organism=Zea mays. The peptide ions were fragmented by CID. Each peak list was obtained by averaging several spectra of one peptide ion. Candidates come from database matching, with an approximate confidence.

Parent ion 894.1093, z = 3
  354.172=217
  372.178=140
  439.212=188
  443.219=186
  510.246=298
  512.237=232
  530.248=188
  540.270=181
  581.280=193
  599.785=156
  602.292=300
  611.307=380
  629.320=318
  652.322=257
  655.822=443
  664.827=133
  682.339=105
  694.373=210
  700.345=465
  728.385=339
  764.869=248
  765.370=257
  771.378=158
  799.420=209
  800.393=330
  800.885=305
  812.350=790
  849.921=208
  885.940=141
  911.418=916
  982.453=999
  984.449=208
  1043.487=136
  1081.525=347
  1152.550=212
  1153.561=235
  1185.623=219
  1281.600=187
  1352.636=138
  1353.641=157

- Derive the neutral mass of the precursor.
  With 1.00728 as the proton mass, (m/z − 1.00728) × 3 = 2679.306 Da.

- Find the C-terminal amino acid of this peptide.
  Lysine, i.e. K.

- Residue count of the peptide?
  28 residues.

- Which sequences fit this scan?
  AAASAASVVADEATIAEAVAVC[Carbamidomethyl]AAAYEK
Confidence: high

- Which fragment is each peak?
  354.172 b5-H2O | 372.178 b5 | 439.212 y3 | 443.219 b6 | 510.246 y4 | 512.237 b7-H2O | 530.248 b7 | 581.280 y5 | 611.307 b8-H2O | 629.320 b8 | 652.322 y6 | 728.385 b9 | 799.420 b10 | 812.350 y7 | 911.418 y8 | 982.453 y9 | 1043.487 b12 | 1081.525 y10 | 1152.550 y11 | 1153.561 y11 M+1 | 1281.600 y12 | 1352.636 y13 | 1353.641 y13 M+1

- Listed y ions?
  y3, y4, y5, y6, y7, y8, y9, y10, y11, y12 and y13.

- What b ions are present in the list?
  b5, b6, b7, b8, b9, b10 and b12.